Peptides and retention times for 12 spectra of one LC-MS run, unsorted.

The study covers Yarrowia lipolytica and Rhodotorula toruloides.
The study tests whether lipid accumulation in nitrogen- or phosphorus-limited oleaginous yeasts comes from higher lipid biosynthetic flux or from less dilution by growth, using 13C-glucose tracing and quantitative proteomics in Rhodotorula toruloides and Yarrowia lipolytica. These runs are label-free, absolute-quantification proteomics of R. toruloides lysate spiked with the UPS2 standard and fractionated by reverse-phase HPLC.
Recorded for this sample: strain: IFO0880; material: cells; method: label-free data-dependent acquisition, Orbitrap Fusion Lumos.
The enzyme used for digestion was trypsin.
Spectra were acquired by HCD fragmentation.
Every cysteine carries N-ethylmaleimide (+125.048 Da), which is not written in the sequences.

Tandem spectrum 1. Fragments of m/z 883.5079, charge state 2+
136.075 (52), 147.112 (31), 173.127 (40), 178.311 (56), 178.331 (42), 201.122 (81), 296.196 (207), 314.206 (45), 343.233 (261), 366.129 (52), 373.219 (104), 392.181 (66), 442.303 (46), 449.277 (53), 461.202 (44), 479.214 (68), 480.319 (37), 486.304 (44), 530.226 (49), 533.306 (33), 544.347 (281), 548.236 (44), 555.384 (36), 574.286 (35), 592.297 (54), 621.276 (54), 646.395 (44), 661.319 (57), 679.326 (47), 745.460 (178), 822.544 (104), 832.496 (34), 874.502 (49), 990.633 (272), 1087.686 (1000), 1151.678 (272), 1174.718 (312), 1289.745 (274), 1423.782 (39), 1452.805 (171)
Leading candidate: LSIYDSPPAPAVLVPVK
Posterior probability: 0.99
Interpreted peaks:
147.112,y1
343.233,y3
442.303,y4
555.384,y5
822.544,y8
990.633,y10
1087.686,y11
544.347,y11^2
1174.718,y12
1289.745,y13
1452.805,y14
201.122,b2
314.206,b3
592.297,b5
679.326,b6
1423.782,b14
296.196,b3-18
574.286,b5-18
661.319,b6-18
173.127,a2
874.502,parent-18^2
366.129,int YDS
392.181,int IYD
479.214,int SIYD
480.319,int PAVLV
533.306,int PPAPAV
136.075,imm Y
Recorded at 80.6 min

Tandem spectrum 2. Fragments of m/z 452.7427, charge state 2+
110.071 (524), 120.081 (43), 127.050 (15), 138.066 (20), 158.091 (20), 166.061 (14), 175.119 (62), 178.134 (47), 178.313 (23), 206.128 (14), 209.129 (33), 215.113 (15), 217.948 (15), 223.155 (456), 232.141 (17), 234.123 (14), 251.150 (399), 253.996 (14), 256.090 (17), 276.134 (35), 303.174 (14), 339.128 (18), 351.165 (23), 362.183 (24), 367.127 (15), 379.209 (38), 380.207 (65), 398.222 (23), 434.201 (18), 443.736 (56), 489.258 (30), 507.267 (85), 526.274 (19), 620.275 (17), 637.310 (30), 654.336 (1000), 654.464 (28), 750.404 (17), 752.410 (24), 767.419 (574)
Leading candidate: HLFQFGR
Posterior probability: 0.99
Interpreted peaks:
175.119,y1
232.141,y2
379.209,y3
507.267,y4
654.336,y5
767.419,y6
251.150,b2
398.222,b3
526.274,b4
158.091,y1-17
215.113,y2-17
362.183,y3-17
489.258,y4-18
637.310,y5-17
380.207,b3-18
223.155,a2
443.736,parent-18^2
276.134,int FQ
110.071,imm H
120.081,imm F
Recorded at 45.1 min

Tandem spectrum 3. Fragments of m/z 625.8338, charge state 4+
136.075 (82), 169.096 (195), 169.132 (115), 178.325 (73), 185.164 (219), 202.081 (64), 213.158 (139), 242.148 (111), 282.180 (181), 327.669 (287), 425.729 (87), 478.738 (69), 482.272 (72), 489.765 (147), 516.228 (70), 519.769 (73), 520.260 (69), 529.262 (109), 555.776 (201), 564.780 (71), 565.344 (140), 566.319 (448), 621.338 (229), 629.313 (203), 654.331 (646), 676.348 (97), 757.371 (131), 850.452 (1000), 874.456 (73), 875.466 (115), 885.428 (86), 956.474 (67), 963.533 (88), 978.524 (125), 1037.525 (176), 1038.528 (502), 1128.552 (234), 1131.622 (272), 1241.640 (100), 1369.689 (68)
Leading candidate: KEEEIQQATAIQPALPVPSSAHR
Posterior probability: 0.99
Interpreted peaks:
654.331,y6
327.669,y6^2
850.452,y8
425.729,y8^2
963.533,y9
482.272,y9^2
1131.622,y11
566.319,y11^2
516.228,b4
629.313,b5
757.371,b6
885.428,b7
956.474,b8
478.738,b8^2
529.262,b9^2
1128.552,b10
564.780,b10^2
1241.640,b11
1369.689,b12
874.456,b16^2
520.260,b9-18^2
555.776,b10-18^2
676.348,b12-18^2
621.338,parent-18^4
169.096,int PA
242.148,int IQ
282.180,int PAL
Recorded at 54.1 min

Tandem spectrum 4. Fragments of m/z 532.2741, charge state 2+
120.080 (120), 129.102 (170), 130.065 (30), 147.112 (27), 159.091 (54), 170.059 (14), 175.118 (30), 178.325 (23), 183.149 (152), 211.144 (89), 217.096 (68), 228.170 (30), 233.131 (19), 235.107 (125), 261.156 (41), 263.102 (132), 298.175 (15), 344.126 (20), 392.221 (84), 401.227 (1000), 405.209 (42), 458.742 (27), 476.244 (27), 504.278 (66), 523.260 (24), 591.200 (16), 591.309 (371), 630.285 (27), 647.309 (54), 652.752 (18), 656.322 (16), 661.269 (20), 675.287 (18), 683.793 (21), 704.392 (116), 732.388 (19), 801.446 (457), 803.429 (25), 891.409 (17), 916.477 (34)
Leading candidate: FDPLSGSVNK
Posterior probability: 0.99
Interpreted peaks:
147.112,y1
261.156,y2
504.278,y5
591.309,y6
704.392,y7
801.446,y8
401.227,y8^2
916.477,y9
458.742,y9^2
263.102,b2
129.102,y1-18
392.221,y8-18^2
235.107,a2
183.149,int PL-28
211.144,int PL
298.175,int PLS
120.080,imm F
Recorded at 46.0 min

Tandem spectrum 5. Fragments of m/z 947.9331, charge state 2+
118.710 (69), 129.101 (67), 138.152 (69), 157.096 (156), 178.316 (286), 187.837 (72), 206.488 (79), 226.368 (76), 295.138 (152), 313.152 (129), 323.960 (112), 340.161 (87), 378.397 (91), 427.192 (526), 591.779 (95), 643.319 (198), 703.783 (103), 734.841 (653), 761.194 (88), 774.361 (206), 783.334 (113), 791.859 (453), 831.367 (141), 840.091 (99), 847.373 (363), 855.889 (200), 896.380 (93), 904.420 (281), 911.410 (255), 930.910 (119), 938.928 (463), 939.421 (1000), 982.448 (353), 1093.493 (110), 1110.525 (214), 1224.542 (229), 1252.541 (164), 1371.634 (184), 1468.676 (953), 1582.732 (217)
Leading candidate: SPQNPFNQAHM[+15.9949]AHNASK
Posterior probability: 0.98
Interpreted peaks:
774.361,y7
911.410,y8
982.448,y9
1110.525,y10
1224.542,y11
1371.634,y12
1468.676,y13
734.841,y13^2
1582.732,y14
791.859,y14^2
855.889,y15^2
904.420,y16^2
313.152,b3
427.192,b4
831.367,b15^2
129.101,y1-18
1093.493,y10-17
783.334,y14-17^2
847.373,y15-17^2
295.138,b3-18
896.380,b8-17
157.096,a2
938.928,parent-18^2
939.421,parent-17^2
340.161,int PQN
Recorded at 34.8 min

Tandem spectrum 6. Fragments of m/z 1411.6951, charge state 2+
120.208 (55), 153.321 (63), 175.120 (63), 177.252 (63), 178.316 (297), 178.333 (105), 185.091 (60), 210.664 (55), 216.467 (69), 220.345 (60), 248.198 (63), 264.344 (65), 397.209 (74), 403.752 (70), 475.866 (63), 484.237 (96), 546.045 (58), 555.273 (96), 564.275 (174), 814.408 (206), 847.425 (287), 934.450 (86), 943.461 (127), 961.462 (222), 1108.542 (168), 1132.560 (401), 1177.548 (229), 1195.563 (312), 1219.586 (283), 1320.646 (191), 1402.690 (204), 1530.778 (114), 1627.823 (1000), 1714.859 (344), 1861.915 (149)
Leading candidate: SPALDATTGFFSPPLTSPTSPSVGSTGSR
Posterior probability: 0.99
Interpreted peaks:
175.120,y1
564.275,y6
847.425,y9
934.450,y10
1132.560,y12
1219.586,y13
1320.646,y14
1530.778,y16
1627.823,y17
1714.859,y18
1861.915,y19
185.091,b2
484.237,b5
555.273,b6
814.408,b9
961.462,b10
1108.542,b11
1195.563,b12
943.461,b10-18
1177.548,b12-18
1402.690,parent-18^2
397.209,int PALD
Recorded at 80.7 min

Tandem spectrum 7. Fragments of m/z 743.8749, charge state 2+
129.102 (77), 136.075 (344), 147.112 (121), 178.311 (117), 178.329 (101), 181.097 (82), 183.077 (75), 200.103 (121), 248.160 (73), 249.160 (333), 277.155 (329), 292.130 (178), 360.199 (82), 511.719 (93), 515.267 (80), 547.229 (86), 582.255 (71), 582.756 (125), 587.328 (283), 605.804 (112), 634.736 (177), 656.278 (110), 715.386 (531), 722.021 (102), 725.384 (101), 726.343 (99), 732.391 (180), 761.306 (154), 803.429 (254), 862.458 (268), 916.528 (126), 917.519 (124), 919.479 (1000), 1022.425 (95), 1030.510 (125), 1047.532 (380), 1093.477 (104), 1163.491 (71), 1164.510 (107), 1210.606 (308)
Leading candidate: LYYQGFGAGGLGGAR
Posterior probability: 0.99
Interpreted peaks:
360.199,y4
587.328,y7
715.386,y9
862.458,y10
919.479,y11
1047.532,y12
1210.606,y13
605.804,y13^2
277.155,b2
1030.510,y12-17
249.160,a2
292.130,int YQ
136.075,imm Y
Recorded at 58.3 min

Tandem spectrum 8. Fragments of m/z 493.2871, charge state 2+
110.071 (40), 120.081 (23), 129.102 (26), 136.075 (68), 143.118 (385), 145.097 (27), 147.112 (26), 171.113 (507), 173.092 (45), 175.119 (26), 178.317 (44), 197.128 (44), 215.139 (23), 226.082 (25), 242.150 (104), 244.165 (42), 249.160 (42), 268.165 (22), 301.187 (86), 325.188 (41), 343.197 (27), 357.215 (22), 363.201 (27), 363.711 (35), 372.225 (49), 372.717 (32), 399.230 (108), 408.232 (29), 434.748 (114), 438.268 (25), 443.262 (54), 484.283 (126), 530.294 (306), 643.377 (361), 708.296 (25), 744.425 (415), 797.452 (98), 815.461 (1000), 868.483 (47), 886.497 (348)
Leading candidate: VAATLSAAGPK
Posterior probability: 0.99
Interpreted peaks:
147.112,y1
244.165,y2
301.187,y3
372.225,y4
443.262,y5
530.294,y6
643.377,y7
744.425,y8
372.717,y8^2
815.461,y9
408.232,y9^2
886.497,y10
171.113,b2
242.150,b3
343.197,b4
129.102,y1-18
363.711,y8-18^2
797.452,y9-18
399.230,y9-18^2
868.483,y10-18
434.748,y10-18^2
325.188,b4-18
438.268,b5-18
143.118,a2
484.283,parent-18^2
145.097,int AT-28
173.092,int AT
197.128,int TL-18
215.139,int TL
357.215,int AATL
Recorded at 29.9 min

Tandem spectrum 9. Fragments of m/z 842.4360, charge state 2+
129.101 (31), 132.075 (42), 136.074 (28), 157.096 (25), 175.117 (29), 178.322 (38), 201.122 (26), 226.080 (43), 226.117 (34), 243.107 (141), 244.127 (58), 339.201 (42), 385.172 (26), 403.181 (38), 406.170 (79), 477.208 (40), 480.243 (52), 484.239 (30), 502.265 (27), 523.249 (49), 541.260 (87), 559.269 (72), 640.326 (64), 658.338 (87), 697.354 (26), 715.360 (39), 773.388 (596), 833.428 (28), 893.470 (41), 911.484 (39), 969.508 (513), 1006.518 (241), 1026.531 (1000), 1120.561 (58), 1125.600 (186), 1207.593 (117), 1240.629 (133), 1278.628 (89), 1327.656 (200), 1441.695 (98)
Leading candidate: GVSLSDVGPVPSSGGGGVR
Posterior probability: 0.99
Interpreted peaks:
175.117,y1
502.265,y6
773.388,y9
969.508,y11
1026.531,y12
1125.600,y13
1240.629,y14
1327.656,y15
157.096,b2
244.127,b3
559.269,b6
658.338,b7
715.360,b8
911.484,b10
226.117,b3-18
339.201,b4-18
541.260,b6-18
640.326,b7-18
697.354,b8-18
893.470,b10-18
1278.628,b15-18
129.101,a2
833.428,parent-18^2
201.122,int SL
403.181,int SLSD
Likely also present: NQYASNPTNTIFDAK (2+), giving b2 243.107, b3 406.170, b4 477.208, y4 480.243, y9 1006.518, y10 1120.561, y11 1207.593, y13 1441.695
Recorded at 53.5 min

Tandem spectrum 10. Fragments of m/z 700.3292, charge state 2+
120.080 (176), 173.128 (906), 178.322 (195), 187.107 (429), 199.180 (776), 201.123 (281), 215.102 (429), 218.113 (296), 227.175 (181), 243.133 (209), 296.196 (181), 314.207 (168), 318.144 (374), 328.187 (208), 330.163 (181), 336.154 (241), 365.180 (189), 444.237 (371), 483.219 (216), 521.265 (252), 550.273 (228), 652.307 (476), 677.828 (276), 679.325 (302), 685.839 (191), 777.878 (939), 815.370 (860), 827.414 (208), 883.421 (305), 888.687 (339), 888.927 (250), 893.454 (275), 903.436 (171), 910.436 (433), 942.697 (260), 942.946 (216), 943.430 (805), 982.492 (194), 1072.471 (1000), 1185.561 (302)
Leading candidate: DVIEQYMTSTGR
Posterior probability: 0.99
Interpreted peaks:
521.265,y5
652.307,y6
815.370,y7
943.430,y8
1072.471,y9
1185.561,y10
215.102,b2
328.187,b3
318.144,y6-17^2
187.107,a2
Recorded at 56.4 min

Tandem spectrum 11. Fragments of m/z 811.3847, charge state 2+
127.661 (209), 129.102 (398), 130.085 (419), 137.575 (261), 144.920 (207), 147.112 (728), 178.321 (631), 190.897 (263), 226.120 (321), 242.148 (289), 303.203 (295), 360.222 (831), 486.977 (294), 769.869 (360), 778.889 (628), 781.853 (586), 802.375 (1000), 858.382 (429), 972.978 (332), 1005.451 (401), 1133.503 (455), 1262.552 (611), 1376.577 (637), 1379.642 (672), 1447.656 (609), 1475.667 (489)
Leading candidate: RPSMQEEFAGEGGVK
Posterior probability: 0.99
Interpreted peaks:
147.112,y1
303.203,y3
360.222,y4
858.382,b7
1005.451,b8
1133.503,b10
1262.552,b11
1376.577,b13
1475.667,b14
129.102,y1-18
130.085,y1-17
1447.656,y14-18
802.375,parent-18^2
Recorded at 35.5 min

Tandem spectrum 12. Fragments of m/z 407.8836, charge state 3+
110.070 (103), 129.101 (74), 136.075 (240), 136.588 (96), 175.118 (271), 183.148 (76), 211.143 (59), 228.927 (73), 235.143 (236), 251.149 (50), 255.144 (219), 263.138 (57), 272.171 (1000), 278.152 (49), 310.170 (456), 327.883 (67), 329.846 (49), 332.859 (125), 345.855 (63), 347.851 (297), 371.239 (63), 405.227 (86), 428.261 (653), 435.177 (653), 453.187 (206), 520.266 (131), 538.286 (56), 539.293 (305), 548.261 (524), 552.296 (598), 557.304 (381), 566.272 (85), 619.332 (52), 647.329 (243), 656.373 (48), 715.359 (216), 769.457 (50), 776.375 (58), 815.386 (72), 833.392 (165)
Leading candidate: EWHLVEGVPR
Posterior probability: 0.99
Interpreted peaks:
175.118,y1
272.171,y2
136.588,y2^2
371.239,y3
428.261,y4
557.304,y5
656.373,y6
769.457,y7
453.187,b3
566.272,b4
255.144,y2-17
539.293,y5-18
538.286,y9-17^2
435.177,b3-18
548.261,b4-18
647.329,b5-18
776.375,b6-18
833.392,b7-18
251.149,int HL
110.070,imm H
Recorded at 52.1 min